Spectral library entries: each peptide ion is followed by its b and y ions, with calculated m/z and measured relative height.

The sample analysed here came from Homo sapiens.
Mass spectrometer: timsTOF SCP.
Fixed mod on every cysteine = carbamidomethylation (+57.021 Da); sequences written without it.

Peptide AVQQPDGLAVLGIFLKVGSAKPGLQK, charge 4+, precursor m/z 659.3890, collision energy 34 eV
299.171; 53.2 b3
524.283; 57.5 b5
542.330; 39.7 y5
771.972; 52.5 y15²⁺
809.415; 61.0 b8
825.983; 100.0 b16²⁺
878.048; 62.4 y17²⁺

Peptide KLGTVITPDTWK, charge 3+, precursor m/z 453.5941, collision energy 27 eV
323.663; 100.0 y5²⁺
333.192; 65.5 y2
374.187; 23.7 y6²⁺
434.240; 61.1 y3
499.324; 79.2 b5
549.267; 46.8 y4
612.408; 66.9 b6
646.320; 46.0 y5
747.367; 76.3 y6

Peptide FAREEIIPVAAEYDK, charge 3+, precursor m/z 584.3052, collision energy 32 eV
373.695; 58.0 b6²⁺
425.203; 47.5 y3
446.724; 76.1 y8²⁺
478.764; 47.1 b8²⁺
503.266; 28.6 y9²⁺
504.257; 26.5 b4
554.246; 100.0 y4
599.335; 58.8 b11²⁺
625.283; 26.9 y5
633.299; 73.1 b5
696.320; 89.9 y6
746.383; 99.6 b6
795.388; 44.1 y7
859.467; 35.3 b7
892.441; 79.4 y8
1055.588; 25.2 b9

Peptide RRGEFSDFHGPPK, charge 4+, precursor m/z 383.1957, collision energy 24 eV
244.166; 15.0 y2
268.153; 41.0 y5²⁺
341.218; 35.8 y3
367.191; 11.9 b6²⁺
398.240; 30.0 y4
424.704; 100.0 b7²⁺
498.238; 31.5 b8²⁺
499.274; 14.7 b4
535.299; 16.2 y5
566.768; 44.3 b9²⁺
595.279; 25.4 b10²⁺
646.342; 26.6 b5
848.401; 17.7 b7

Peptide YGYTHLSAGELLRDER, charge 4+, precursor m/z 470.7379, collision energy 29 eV
304.162; 69.4 y2
384.155; 55.9 b3
401.233; 94.1 y6²⁺
419.188; 47.1 y3
485.203; 39.4 b4
494.265; 84.1 y8²⁺
529.783; 78.2 y9²⁺
540.243; 5.3 b10²⁺
573.299; 58.3 y10²⁺
629.841; 10.6 y11²⁺
698.371; 72.4 y12²⁺
731.378; 32.9 b13²⁺
748.894; 100.0 y13²⁺
930.500; 55.3 y7
1079.479; 28.2 b10

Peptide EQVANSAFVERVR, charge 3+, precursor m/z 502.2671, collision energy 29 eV
258.108; 26.4 b2
274.187; 39.8 y2
430.288; 18.1 y3
438.756; 42.4 y7²⁺
482.272; 54.0 y8²⁺
539.294; 60.9 y9²⁺
559.331; 14.9 y4
574.812; 100.0 y10²⁺
624.346; 74.7 y11²⁺
658.399; 34.4 y5
805.468; 34.4 y6
876.505; 21.4 y7

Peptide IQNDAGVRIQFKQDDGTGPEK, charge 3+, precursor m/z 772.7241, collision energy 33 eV
471.220; 50.3 b4
473.709; 35.8 y9²⁺
531.277; 58.2 y5
542.257; 43.6 b5
548.299; 48.5 b10²⁺
588.299; 61.8 y6
698.347; 40.6 b7
703.326; 28.5 y7
731.862; 100.0 y13²⁺
807.423; 76.4 b14²⁺
818.353; 27.3 y8
854.448; 78.2 b8
864.937; 50.3 b15²⁺
887.958; 75.1 y16²⁺
923.476; 51.5 y17²⁺
946.411; 34.5 y9
967.532; 32.1 b9
980.990; 42.4 y18²⁺
1038.011; 40.0 y19²⁺
1074.506; 34.5 y10
1085.530; 57.6 b20²⁺
1095.591; 51.5 b10
1102.041; 54.5 y20²⁺

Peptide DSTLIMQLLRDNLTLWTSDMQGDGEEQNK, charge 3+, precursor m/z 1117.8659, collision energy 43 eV
261.156; 89.8 y2
304.114; 16.9 b3
389.214; 44.6 y3
417.198; 77.1 b4
518.257; 58.1 y4
530.282; 41.9 b5
647.299; 48.7 y5
661.323; 54.7 b6
669.267; 66.9 y12²⁺
700.864; 60.2 b12²⁺
704.321; 49.3 y6
719.791; 84.5 y13²⁺
757.406; 75.7 b13²⁺
789.381; 62.8 b7
807.930; 68.3 b14²⁺
812.831; 75.0 y14²⁺
819.348; 52.7 y7
869.373; 40.6 y15²⁺
876.369; 64.8 y8
957.511; 40.6 b16²⁺
1004.428; 6.8 y9
1008.035; 52.1 b17²⁺
1015.549; 34.4 b9
1051.551; 100.0 b18²⁺
1135.468; 20.9 y10
1238.614; 46.6 b21²⁺
1250.495; 35.1 y11
1267.125; 46.6 b22²⁺
1324.638; 17.6 b23²⁺
1337.527; 16.9 y12
1411.658; 79.1 y24²⁺
1438.575; 43.9 y13

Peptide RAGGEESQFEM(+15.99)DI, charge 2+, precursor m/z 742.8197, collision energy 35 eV
247.129; 100.0 y2
394.164; 51.6 y3
471.231; 81.7 b5
523.207; 67.7 y4
600.274; 89.3 b6
670.275; 62.4 y5
687.306; 38.7 b7
815.364; 68.8 b8
962.433; 76.4 b9
1091.475; 60.2 b10

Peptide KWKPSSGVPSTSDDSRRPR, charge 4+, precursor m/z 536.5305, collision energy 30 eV
315.182; 31.8 b2
336.207; 55.1 y5²⁺
386.211; 68.2 b7²⁺
393.720; 66.5 y6²⁺
443.277; 43.8 b3
527.788; 54.5 b10²⁺
545.273; 80.7 y9²⁺
578.311; 47.2 b11²⁺
588.789; 69.9 y10²⁺
627.361; 47.7 b5
637.316; 100.0 y11²⁺
671.406; 80.7 y5
771.415; 39.8 b7
870.483; 30.7 b8

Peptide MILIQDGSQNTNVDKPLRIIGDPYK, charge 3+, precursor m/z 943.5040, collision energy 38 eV
358.216; 100.0 b3
407.229; 78.1 y3
471.300; 38.7 b4
586.345; 81.0 y10²⁺
599.359; 39.4 b5
707.906; 58.4 y12²⁺
771.407; 69.3 b7
986.498; 63.5 b9
1058.063; 41.6 y19²⁺
1115.577; 39.4 y20²⁺
1179.606; 55.5 y21²⁺
1529.726; 18.2 b14

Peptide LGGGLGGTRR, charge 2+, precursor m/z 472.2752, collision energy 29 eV
285.156; 95.6 b4
331.220; 27.4 y2
398.240; 76.3 b5
432.268; 41.5 y3
455.261; 100.0 b6
489.289; 82.2 y4
546.311; 58.5 y5
659.395; 57.8 y6
716.416; 48.1 y7
769.432; 38.5 b9
773.438; 17.0 y8
830.459; 65.9 y9

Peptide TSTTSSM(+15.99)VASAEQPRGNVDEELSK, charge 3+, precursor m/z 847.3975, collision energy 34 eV
234.145; 48.9 y2
290.135; 71.4 b3
391.182; 68.4 b4
476.271; 55.6 y4
478.214; 57.9 b5
565.246; 69.9 b6
605.314; 71.4 y5
622.318; 45.1 y11²⁺
712.282; 78.2 b7
750.868; 57.1 y13²⁺
811.350; 26.3 b8
829.903; 71.4 y15²⁺
865.421; 76.7 y16²⁺
882.387; 18.0 b9
914.955; 70.7 y17²⁺
988.473; 66.2 y18²⁺
990.474; 6.8 y9
1031.989; 69.2 y19²⁺
1032.961; 76.7 b20²⁺
1040.456; 42.8 b11
1075.505; 72.2 y20²⁺
1126.029; 51.9 y21²⁺
1154.024; 100.0 b22²⁺